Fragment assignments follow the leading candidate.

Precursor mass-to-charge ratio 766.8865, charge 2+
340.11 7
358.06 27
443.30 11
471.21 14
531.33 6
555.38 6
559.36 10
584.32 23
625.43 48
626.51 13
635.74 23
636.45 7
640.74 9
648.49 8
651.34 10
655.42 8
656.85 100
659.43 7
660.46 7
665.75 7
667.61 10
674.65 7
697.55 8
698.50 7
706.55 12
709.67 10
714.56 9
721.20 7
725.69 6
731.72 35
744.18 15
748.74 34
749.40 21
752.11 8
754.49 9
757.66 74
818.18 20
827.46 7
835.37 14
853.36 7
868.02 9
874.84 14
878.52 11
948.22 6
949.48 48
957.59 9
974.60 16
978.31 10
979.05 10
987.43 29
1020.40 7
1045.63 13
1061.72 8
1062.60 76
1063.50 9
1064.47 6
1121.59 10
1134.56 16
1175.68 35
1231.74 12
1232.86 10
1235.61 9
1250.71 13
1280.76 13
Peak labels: 559.36 is y4, 706.55 is y5 +F, 835.37 is y6 +E, 949.48 is y7 +N, 1062.60 is y8 +L, 1175.68 is y9 +I, 656.85 is y10^2+ +H, 358.06 is b3 +YGH, 471.21 is b4 +I, 584.32 is b5 +L, 827.46 is b7 +NE, 974.60 is b8 +F, 1121.59 is b9 +F, 1250.71 is b10 +E, 1045.63 is y8-NH3, 340.11 is b3-H2O, 957.59 is b8-NH3, 443.30 is a4, 757.66 is precursor-H2O^2+, 1063.50 is y8 iso1
Proposed peptide: YGHILNEFFEQK[+8.0142]
Confidence: confident
Bonds covered: 9 of 11
Order not fixed by the main ion series: Y1-G2, Q11-K12

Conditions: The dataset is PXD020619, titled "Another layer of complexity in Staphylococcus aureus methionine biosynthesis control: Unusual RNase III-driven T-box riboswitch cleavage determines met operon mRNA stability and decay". The sample was obtained from Staphylococcus aureus subsp. aureus str. Newman. The sample was digested using trypsin. How were the ions fragmented? By CID. Low-resolution MS/MS; allow 0.5 m/z on fragment masses.